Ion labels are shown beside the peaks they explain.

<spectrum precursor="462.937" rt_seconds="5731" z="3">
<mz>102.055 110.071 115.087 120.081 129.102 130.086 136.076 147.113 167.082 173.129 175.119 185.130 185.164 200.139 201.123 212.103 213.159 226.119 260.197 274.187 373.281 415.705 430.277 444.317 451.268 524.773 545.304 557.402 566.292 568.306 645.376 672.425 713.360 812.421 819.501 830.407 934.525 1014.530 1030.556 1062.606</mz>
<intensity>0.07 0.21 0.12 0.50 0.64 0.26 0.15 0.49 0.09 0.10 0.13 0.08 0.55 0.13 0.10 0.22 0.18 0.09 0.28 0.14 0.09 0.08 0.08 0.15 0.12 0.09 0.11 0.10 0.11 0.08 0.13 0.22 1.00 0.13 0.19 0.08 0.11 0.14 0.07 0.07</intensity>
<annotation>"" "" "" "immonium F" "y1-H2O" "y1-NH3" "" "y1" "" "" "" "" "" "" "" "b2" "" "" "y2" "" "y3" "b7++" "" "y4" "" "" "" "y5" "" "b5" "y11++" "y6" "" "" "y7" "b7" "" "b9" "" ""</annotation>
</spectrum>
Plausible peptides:
1. PNLDKFDIAILK | 99%
Mods: none | Molecular formula: C65H107N15O18 | Theoretical neutral mass: 1385.7919 Da | Matched intensity: 47% | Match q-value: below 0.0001

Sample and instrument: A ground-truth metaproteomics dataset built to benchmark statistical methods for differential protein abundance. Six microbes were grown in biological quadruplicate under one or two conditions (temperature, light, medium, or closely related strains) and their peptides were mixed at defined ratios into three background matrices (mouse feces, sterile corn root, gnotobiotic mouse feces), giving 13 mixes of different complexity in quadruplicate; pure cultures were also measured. FASP (pure cultures, matrix 1) or S-Trap (matrices 2, 3) lysis and tryptic digestion, C18 desalting; peptides mixed at defined ratios; 1 µg on 75 cm C18 nanoLC, 140 min gradient, Orbitrap Exploris 480 DDA top15. The sample was digested using trypsin. How were the spectra acquired? On Orbitrap Exploris 480, using HCD.